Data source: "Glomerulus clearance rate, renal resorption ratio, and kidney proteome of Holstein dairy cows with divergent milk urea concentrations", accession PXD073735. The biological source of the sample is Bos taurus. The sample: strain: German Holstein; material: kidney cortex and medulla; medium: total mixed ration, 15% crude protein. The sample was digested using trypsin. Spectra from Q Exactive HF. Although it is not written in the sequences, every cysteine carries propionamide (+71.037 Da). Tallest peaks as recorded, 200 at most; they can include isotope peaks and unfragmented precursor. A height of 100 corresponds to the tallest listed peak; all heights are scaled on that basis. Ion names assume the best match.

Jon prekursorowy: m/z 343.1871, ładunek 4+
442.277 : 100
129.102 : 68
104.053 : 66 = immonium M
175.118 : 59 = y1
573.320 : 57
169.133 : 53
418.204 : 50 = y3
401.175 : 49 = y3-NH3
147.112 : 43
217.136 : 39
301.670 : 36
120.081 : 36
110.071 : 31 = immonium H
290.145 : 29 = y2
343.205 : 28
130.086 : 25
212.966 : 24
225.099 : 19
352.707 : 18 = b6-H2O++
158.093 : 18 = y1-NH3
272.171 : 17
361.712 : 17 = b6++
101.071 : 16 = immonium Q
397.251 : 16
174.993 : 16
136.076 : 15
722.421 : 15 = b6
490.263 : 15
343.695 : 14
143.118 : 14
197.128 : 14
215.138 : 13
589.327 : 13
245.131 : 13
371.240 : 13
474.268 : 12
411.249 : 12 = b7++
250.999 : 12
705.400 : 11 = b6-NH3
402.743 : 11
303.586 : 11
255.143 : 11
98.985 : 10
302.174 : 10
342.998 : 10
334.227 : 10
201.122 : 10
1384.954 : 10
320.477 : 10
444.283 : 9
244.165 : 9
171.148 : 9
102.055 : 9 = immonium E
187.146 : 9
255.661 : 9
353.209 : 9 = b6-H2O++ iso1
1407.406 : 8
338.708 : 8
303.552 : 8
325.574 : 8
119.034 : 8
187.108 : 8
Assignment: KLHELTVMQDR
Probability correct: 99%
Other candidates: nothing close
Monoisotopic mass: 1368.7184 Da
Precursor mass error: +0.7 ppm
Intensity explained: 31%
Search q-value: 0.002
Protein: Kinesin-like protein (KIF5B, A0A3Q1MXL6)
Precursor neutral mass: 1368.719 Da
Order not shown by the fragments: K1-T6